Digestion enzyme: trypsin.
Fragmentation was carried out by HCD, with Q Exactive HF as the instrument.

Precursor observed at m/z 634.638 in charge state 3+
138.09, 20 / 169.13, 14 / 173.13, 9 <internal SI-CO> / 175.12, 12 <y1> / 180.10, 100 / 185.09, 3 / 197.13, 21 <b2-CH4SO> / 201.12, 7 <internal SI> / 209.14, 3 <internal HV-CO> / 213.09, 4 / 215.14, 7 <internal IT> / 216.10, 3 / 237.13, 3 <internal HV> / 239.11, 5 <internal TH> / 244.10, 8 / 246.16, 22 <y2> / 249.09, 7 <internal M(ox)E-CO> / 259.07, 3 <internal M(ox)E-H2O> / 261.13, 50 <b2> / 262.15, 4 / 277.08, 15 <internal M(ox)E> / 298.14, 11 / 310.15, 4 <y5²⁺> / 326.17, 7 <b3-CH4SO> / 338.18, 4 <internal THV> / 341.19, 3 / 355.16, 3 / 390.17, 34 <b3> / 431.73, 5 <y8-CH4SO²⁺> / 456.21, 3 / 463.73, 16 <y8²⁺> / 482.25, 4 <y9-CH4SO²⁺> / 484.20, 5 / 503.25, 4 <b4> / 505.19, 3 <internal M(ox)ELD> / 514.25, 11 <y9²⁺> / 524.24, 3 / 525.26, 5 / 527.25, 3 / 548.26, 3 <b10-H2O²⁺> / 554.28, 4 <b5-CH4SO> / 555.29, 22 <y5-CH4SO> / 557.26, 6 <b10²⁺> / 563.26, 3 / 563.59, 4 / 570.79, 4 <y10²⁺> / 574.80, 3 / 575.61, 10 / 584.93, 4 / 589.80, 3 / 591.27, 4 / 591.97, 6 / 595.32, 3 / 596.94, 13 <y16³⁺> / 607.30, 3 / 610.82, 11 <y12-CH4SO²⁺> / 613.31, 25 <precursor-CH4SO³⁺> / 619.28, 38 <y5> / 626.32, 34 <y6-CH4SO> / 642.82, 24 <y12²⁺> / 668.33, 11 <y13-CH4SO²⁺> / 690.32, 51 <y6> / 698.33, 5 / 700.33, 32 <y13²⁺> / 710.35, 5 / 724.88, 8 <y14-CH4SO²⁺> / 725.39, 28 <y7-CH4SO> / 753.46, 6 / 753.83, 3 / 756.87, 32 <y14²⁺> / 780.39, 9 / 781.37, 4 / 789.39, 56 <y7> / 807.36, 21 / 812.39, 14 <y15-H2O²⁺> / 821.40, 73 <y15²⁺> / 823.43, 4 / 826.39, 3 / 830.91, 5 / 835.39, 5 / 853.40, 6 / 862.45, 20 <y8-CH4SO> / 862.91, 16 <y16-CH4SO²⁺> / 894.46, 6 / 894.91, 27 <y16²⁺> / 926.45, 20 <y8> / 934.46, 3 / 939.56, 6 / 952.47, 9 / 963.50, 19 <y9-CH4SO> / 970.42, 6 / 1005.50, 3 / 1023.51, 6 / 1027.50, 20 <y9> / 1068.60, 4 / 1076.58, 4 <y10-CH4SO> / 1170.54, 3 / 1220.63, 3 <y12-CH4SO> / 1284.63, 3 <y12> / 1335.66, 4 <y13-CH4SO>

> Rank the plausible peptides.
IM(ox)ELDGSITHVAPM(ox)EAR
Chance of being right: 0.99
Also possible: n/a